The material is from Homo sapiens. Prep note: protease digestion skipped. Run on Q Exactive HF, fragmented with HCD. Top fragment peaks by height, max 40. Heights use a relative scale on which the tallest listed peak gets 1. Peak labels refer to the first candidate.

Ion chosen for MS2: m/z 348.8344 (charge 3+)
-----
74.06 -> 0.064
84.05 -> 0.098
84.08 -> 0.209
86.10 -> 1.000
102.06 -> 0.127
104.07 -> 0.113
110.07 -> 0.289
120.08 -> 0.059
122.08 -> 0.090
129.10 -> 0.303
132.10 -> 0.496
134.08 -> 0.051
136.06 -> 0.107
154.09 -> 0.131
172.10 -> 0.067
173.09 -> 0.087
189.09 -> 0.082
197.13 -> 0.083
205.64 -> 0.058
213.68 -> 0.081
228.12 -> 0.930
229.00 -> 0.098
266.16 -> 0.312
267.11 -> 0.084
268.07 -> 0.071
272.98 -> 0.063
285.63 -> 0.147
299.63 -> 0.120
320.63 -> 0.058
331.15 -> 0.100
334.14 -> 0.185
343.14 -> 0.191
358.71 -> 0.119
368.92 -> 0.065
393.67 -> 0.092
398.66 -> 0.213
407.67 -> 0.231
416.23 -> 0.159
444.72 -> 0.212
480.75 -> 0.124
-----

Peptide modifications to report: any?
No, none to report.

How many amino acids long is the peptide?
Number of residues: 9.

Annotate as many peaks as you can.
132.10  y1 +L
267.11  b2 +HE
299.63  b5²⁺ +HGH
343.14  b6²⁺ +S
407.67  b7²⁺ +E
334.14  b6-H2O²⁺
398.66  b7-H2O²⁺
84.05  E-H2O immonium
86.10  L/I immonium
102.06  E immonium
110.07  H immonium

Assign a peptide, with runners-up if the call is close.
1) HEHGHSEVL (99%)

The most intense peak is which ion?
m/z 86.10 is L/I immonium: the immonium ion of leucine or isoleucine.

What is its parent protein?
Zinc finger and SCAN domain-containing protein 31 (ZSCAN31, Q96LW9), residues 131 to 139.

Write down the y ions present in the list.
y1.

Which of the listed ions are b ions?
b2, b5, b6 and b7.